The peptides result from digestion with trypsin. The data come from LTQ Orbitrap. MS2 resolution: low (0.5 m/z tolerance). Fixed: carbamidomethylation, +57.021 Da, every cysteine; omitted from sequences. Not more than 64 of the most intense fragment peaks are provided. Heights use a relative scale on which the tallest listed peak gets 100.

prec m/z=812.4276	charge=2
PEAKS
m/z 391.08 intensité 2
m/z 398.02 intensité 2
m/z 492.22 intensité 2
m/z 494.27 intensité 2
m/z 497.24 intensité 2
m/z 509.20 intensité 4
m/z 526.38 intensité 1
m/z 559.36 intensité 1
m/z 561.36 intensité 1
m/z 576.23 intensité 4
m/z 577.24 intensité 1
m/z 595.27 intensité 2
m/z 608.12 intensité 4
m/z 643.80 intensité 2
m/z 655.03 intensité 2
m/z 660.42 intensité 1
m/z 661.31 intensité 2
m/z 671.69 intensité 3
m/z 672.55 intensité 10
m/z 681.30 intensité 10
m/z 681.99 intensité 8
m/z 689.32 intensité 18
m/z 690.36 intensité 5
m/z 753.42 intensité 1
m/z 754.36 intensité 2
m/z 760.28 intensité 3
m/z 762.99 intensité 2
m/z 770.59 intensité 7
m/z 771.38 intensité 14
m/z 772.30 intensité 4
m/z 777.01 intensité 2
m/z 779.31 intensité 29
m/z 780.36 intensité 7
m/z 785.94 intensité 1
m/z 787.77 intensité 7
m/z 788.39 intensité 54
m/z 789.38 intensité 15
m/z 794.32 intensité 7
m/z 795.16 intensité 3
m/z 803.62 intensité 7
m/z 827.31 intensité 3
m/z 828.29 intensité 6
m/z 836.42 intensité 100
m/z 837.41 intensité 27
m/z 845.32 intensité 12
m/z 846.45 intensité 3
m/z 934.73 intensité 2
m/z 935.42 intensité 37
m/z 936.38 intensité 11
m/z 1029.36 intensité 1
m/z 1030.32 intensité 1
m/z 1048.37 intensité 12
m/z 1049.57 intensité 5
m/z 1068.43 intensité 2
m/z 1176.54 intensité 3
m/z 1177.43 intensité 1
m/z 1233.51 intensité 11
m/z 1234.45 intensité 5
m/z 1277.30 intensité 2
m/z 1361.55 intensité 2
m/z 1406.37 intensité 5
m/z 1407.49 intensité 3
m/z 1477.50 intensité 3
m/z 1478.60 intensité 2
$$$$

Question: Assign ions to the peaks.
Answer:
y4	494.27
y7	779.31
y8	836.42
y9	935.42
y10	1048.37
y11	1176.54
y12	1233.51
y13 2+	681.30
y14 2+	762.99
b5	576.23
b6	689.32
b7	788.39
b8	845.32
b14	1477.50
b7-NH3	771.38
b8-H2O	827.31
b8-NH3	828.29
a7	760.28
b6 iso1	690.36
b7-NH3 iso1	772.30
y7 iso1	780.36
b7 iso1	789.38
y8 iso1	837.41
b8 iso1	846.45
y9 iso1	936.38
y10 iso1	1049.57
y11 iso1	1177.43
y12 iso1	1234.45
b14 iso1	1478.60

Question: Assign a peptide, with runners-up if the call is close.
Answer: VYQGQLVGPSTFEAK
Certainty: confident, 99%

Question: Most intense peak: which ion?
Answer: What appears at m/z 836.42 is y8, namely the last 8 residues (GPSTFEAK), charge 1+.

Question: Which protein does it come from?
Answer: Sulfurtransferase (OsJ_36817, A3CJA6), residues 250 to 264 (other genes whose proteins hold it: 2).

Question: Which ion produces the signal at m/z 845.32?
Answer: At m/z 845.32: b8, corresponding to the first 8 residues (VYQGQLVG), charge 1+.